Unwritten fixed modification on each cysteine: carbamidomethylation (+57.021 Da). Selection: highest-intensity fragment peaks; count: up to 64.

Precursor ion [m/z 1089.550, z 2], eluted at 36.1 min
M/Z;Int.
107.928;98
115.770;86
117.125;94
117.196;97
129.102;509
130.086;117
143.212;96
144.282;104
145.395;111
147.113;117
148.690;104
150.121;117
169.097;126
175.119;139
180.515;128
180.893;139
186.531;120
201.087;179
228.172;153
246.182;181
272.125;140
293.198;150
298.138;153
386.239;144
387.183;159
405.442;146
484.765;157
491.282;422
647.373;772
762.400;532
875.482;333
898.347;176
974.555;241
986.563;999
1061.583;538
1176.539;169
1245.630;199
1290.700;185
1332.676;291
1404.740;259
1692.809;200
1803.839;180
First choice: KVTATNCNDLSVIN[Deamidated]GVSGTVK
Estimated probability: 90%
Monoisotopic mass: 2177.0998 Da
Explained intensity: 45%
Source protein: Peptidase (PIOMA14_II_0413, A0A0S3UN39)
Taxon: Prevotella intermedia
Observed mass: 2177.085 Da
Order not shown by the fragments: K1-V2, T3-L10, G15-V16, S17-T19
Fragment matches: 129.102 [y1-H2O]; 130.086 [y1-NH3]; 147.113 [y1]; 228.172 [b2]; 246.182 [y2]; 272.125 [int(N[Deamidated]GV)]; 386.239 [y4-H2O]; 491.282 [y5]; 647.373 [y7]; 762.400 [y8]; 875.482 [y9]; 974.555 [y10]; 1061.583 [y11]

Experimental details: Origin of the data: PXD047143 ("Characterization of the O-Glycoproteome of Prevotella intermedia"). Source species: Prevotella intermedia ATCC 25611 = DSM 20706. The proteins underwent trypsin digestion. The instrument in this experiment was Orbitrap Fusion Lumos.